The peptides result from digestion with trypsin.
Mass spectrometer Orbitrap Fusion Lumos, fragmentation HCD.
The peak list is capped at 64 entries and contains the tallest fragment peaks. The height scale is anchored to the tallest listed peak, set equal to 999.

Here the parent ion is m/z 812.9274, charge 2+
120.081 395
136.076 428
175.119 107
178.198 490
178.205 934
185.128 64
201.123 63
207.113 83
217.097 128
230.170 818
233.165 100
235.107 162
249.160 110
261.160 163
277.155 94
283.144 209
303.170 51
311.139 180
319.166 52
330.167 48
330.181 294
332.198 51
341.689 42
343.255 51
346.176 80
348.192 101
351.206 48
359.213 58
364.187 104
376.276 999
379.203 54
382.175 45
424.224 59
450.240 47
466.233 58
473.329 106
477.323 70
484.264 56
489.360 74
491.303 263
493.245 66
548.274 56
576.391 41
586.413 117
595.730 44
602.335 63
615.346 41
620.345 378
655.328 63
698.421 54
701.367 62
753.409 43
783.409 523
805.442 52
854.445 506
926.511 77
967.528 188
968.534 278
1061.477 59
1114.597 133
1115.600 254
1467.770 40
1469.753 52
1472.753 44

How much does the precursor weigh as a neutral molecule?
Computed: 1623.840 Da. Method: (m/z − 1.00728) × 2.

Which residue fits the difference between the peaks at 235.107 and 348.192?
Spacing 113.085 -> leucine or isoleucine (L/I), residue mass 113.084.

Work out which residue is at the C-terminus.
Lysine, i.e. K.

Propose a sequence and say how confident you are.
FSLYFLAYEDK[+229.1629]
Confidence in the match: 99%

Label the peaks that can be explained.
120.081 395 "Imm-F"
136.076 428 "Imm-Y"
175.119 107 "unassigned"
178.198 490 "unassigned"
178.205 934 "unassigned"
185.128 64 "int. LA"
201.123 63 "int. SL"
207.113 83 "a2"
217.097 128 "b2-H2O"
230.170 818 "whole tag"
233.165 100 "int. FL-CO"
235.107 162 "b2"
249.160 110 "int. LY-CO"
261.160 163 "int. FL"
277.155 94 "int. LY"
283.144 209 "int. YF-CO"
303.170 51 "unassigned"
311.139 180 "int. YF"
319.166 52 "unassigned"
330.167 48 "unassigned"
330.181 294 "b3-H2O"
332.198 51 "int. FLA"
341.689 42 "unassigned"
343.255 51 "unassigned"
346.176 80 "int. SLY-H2O"
348.192 101 "b3"
351.206 48 "unassigned"
359.213 58 "unassigned"
364.187 104 "int. SLY"
376.276 999 "y1"
379.203 54 "unassigned"
382.175 45 "unassigned"
424.224 59 "int. LYF"
450.240 47 "unassigned"
466.233 58 "unassigned"
473.329 106 "unassigned"
477.323 70 "unassigned"
484.264 56 "y6++"
489.360 74 "unassigned"
491.303 263 "y2"
493.245 66 "b4-H2O"
548.274 56 "unassigned"
576.391 41 "unassigned"
586.413 117 "unassigned"
595.730 44 "unassigned"
602.335 63 "y3-H2O"
615.346 41 "unassigned"
620.345 378 "y3"
655.328 63 "unassigned"
698.421 54 "unassigned"
701.367 62 "unassigned"
753.409 43 "unassigned"
783.409 523 "y4"
805.442 52 "unassigned"
854.445 506 "y5"
926.511 77 "unassigned"
967.528 188 "y6"
968.534 278 "unassigned"
1061.477 59 "unassigned"
1114.597 133 "y7"
1115.600 254 "unassigned"
1467.770 40 "unassigned"
1469.753 52 "unassigned"
1472.753 44 "unassigned"

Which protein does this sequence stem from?
Lactoylglutathione lyase (Glo1, Q9CPU0), residues 68 to 78.